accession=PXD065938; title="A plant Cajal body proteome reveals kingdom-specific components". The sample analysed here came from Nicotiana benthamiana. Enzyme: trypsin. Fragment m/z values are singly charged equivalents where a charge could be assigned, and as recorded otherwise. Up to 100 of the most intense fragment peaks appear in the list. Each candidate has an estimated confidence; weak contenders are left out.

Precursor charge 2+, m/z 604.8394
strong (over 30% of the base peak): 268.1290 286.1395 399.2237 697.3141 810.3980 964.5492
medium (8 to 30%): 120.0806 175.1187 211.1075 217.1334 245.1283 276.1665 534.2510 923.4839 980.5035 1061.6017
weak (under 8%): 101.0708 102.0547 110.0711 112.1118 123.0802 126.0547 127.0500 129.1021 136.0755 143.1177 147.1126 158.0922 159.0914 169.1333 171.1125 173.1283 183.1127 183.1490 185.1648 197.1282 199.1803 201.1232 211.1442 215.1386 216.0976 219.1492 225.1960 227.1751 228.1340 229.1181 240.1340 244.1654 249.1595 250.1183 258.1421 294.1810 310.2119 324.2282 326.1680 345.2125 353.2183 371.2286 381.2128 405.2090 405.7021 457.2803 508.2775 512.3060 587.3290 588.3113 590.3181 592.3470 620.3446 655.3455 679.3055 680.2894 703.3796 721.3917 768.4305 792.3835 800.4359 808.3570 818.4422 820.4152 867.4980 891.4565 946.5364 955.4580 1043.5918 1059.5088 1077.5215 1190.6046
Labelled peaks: y1 +K 147.1126 | y2 +P 244.1654 | y3 +T 345.2125 | y4 +Y 508.2775 | y5 +F 655.3455 | y6 +I 768.4305 | y7 +V 867.4980 | y8 +P 964.5492 | y9 +P 1061.6017 | b2 +FP 245.1283 | y1-H2O 129.1021 | y8-H2O 946.5364 | y9-H2O 1043.5918 | a2 217.1334 | PPV internal 294.1810 | PVI internal 310.2119 | PVIF internal 457.2803 | PVIFY internal 620.3446 | PVIFYT internal 721.3917 | F immonium 120.0806 | Y immonium 136.0755
Possible peptides: {"FPPVIFYTPK": "confident"}
Chemical formula: C63H89N11O13 | Matched intensity: 24% | Cleavages seen: 9 of 9 | Measured neutral mass: 1207.664 Da | Stretches of unproven order: none